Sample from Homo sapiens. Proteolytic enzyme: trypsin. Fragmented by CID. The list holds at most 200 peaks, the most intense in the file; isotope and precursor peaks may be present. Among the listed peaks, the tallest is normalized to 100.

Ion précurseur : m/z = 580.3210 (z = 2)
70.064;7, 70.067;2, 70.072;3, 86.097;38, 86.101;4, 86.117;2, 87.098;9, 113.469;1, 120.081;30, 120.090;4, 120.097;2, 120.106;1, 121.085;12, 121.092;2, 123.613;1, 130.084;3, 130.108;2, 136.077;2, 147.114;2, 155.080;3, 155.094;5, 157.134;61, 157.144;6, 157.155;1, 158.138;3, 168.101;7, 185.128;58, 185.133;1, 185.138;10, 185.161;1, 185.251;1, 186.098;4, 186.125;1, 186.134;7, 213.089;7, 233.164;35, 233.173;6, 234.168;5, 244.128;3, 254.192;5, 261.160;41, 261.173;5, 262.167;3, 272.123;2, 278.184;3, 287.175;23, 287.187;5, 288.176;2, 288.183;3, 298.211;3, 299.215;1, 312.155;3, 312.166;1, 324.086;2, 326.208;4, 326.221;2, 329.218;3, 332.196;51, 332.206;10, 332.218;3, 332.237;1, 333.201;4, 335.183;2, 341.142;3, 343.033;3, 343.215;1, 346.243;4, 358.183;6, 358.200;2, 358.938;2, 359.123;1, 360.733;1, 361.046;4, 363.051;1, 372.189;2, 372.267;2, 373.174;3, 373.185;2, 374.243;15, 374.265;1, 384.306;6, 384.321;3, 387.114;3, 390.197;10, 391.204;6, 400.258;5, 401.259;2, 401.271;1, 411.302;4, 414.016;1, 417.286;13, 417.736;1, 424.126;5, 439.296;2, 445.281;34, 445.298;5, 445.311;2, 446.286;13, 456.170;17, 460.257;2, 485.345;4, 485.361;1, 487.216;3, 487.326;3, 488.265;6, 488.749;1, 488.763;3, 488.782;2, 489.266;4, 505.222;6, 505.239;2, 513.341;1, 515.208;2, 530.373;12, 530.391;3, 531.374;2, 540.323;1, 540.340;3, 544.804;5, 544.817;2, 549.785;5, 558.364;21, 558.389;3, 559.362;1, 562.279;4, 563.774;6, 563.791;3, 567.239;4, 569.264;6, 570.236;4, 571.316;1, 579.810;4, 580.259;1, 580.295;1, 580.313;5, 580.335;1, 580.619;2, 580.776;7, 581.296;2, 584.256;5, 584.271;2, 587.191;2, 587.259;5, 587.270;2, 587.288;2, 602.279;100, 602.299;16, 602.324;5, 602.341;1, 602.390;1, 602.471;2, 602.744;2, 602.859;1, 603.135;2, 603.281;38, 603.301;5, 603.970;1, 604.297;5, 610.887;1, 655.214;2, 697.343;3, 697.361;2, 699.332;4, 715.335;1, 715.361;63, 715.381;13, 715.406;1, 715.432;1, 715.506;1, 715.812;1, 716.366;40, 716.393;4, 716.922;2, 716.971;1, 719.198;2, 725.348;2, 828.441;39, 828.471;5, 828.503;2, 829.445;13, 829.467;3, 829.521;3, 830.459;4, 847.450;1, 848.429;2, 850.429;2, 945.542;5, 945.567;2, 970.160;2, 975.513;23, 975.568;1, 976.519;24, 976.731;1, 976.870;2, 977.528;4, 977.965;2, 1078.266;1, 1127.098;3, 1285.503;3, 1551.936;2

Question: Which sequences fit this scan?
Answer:
1. ALFILPDQDK: 99%

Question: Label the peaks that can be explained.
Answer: 70.06 -> imm(P), 86.10 -> imm(L/I), 87.10 -> imm(L/I) M+1, 120.08 -> imm(F), 130.08 -> y1-NH3, 147.11 -> y1, 157.13 -> a2, 158.14 -> a2 M+1, 185.13 -> b2, 233.16 -> internal LF-CO, 234.17 -> internal LF-CO M+1, 244.13 -> y2-H2O, 261.16 -> internal LF, 262.17 -> internal LF M+1, 332.20 -> b3, 341.14 -> internal PDQ, 358.18 -> y6++, 372.19 -> y3-H2O, 373.17 -> y3-NH3, 374.24 -> internal LFI, 390.20 -> y3, 417.29 -> a4, 445.28 -> b4, 446.29 -> b4 M+1, 456.17 -> internal PDQD, 487.22 -> y4-H2O, 487.33 -> internal LFIL, 488.27 -> y8++, 488.76 -> y8++ M+1, 505.22 -> y4, 530.37 -> a5, 531.37 -> a5 M+1, 544.80 -> y9++, 558.36 -> b5, 559.36 -> b5 M+1, 571.32 -> precursor-H2O++, 584.27 -> y5-H2O, 602.28 -> y5, 715.36 -> y6, 828.44 -> y7, 829.45 -> y7 M+1, 975.51 -> y8, 976.52 -> y8 M+1, 977.53 -> y8 M+2

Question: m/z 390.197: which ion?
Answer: What appears at m/z 390.197 is y3, namely the last 3 residues (QDK), charge 1+.

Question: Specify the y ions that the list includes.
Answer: y1, y3, y4, y5, y6, y7, y8 and y9.